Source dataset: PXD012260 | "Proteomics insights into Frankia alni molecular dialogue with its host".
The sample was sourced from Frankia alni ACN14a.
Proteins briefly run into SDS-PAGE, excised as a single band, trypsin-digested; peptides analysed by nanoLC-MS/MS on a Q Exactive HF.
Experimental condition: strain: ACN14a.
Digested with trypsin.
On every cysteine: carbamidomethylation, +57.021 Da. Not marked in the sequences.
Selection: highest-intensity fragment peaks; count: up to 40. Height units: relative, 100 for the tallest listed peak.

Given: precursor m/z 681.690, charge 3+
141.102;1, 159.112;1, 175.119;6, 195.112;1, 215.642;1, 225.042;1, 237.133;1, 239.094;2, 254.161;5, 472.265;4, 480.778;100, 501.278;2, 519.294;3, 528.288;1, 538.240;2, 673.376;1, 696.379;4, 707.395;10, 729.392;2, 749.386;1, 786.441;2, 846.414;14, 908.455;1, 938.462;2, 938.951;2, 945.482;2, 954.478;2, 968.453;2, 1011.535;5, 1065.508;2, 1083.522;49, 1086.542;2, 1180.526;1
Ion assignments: 175.12: y1; 237.13: int. HV; 254.16: int. PR; 472.27: y9-NH3 2+; 480.78: y9 2+; 707.40: y7; 749.39: y13-NH3 2+; 1065.51: b10-H2O; 1083.52: b10
Sequence: EGLTGAPWRDPRPGAHVAR [60%]